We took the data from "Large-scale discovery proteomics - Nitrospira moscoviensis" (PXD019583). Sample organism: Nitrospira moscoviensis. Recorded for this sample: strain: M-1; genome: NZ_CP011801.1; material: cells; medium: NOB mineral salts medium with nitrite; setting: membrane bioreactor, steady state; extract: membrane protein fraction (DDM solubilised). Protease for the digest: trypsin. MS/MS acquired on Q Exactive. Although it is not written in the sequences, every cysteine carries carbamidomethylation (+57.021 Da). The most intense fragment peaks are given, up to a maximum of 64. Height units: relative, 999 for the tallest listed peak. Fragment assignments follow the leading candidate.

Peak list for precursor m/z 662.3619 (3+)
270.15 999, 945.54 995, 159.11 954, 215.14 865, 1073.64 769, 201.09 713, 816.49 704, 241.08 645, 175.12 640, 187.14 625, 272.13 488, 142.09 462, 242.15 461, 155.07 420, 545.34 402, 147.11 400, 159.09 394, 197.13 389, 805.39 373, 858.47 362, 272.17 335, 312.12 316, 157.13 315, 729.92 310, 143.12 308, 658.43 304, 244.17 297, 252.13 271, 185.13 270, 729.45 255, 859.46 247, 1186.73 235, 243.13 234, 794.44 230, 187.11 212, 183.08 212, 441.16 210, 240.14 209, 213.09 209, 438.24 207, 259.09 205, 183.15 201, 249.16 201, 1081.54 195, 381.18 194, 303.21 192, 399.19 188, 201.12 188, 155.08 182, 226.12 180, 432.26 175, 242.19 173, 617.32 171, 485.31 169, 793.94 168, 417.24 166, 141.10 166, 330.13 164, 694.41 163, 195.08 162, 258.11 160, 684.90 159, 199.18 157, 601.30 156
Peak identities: 142.09 = b1 | 147.11 = y1 | 242.15 = a2 | 252.13 = b2-H2O | 270.15 = b2 | 272.13 = internal-AEA | 303.21 = y2 | 312.12 = internal-EEA-H2O | 330.13 = internal-EEA | 381.18 = b3-H2O | 399.19 = b3 | 432.26 = y3 | 545.34 = y4 | 658.43 = y5 | 684.90 = y12-H2O²⁺ | 793.94 = y14²⁺ | 794.44 = y14²⁺ 13C | 816.49 = y7 | 858.47 = y15²⁺ | 945.54 = y8 | 1073.64 = y9 | 1186.73 = y10
Top candidate: (+27.99)-LQEEAEAIKESALLERK - 0.90
Modifications: formylation on the N-terminus
Calculated mass: 1984.0477 Da
Mass error: +8.1 ppm
Explained intensity: 40%
Bond coverage: 12 of 16
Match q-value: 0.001
Protein: LysM domain-containing protein (NITMOv2_2298, A0A0K2GCW8)
Position in protein: 98-114
Organism: Nitrospira moscoviensis
Order not fixed by the main ion series: E4-A7, S11-A12